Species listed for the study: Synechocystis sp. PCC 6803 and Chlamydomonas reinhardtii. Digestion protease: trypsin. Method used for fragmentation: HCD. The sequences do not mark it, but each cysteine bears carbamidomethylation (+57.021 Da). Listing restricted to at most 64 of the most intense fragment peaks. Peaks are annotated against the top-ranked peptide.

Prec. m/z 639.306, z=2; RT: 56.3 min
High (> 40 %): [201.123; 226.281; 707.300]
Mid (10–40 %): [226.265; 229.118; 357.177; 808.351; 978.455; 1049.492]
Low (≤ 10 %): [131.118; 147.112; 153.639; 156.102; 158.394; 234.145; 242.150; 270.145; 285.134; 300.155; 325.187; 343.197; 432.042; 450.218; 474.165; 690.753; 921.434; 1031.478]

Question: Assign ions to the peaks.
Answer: y1 147.112; a2 201.123; b2 229.118; y2 234.145; internal-IAG 242.150; b3 300.155; internal-AGLT 343.197; b4 357.177; y4 450.218; internal-PCSE 474.165; y6 707.300; y7 808.351; y8 921.434; y9 978.455; y10-H2O 1031.478; y10 1049.492

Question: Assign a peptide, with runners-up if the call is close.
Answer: {"DIAGLTPCSESK": "99%"}

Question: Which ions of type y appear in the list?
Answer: y1, y2, y4, y6, y7, y8, y9 and y10.